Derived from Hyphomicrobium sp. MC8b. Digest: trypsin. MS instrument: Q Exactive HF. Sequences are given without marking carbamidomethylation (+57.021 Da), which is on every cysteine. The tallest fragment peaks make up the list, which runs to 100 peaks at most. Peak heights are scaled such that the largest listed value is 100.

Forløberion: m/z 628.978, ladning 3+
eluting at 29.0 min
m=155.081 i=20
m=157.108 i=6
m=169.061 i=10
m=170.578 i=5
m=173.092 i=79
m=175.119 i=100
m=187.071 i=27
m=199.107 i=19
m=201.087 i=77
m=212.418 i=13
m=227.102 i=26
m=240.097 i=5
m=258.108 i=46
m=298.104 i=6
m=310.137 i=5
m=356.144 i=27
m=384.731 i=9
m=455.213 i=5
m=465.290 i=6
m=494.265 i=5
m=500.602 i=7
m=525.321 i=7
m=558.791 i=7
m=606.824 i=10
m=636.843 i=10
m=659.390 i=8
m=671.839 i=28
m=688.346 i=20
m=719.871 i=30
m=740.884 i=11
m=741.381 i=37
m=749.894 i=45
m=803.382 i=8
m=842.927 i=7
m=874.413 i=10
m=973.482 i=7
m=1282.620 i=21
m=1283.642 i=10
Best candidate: AEGEPEEVFESRPPRR
Assignment confidence: fairly confident
PTMs: none
Elemental formula: C80H125N25O28
Monoisotopic mass: 1883.9126 Da
Intensity explained: 66%
Cleavages seen: 7 of 15
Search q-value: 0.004
Measured neutral mass: 1883.912 Da
Fragment assignments: y1-H2O 157.108, a2 173.092, y1 175.119, int EP-CO 199.107, b2 201.087, int EP 227.102, b3-H2O 240.097, b3 258.108, int EPE 356.144, y6^2+ 384.731, int PEEV 455.213, y4 525.321, y10^2+ 636.843, y12-H2O^2+ 740.884, y12-NH3^2+ 741.381, y12^2+ 749.894, y14^2+ 842.927
Likely co-fragmented peptide: EGVVADYVHNR [z=2] - b2 187.071, y5 688.346, y6 803.382, y7 874.413, y8 973.482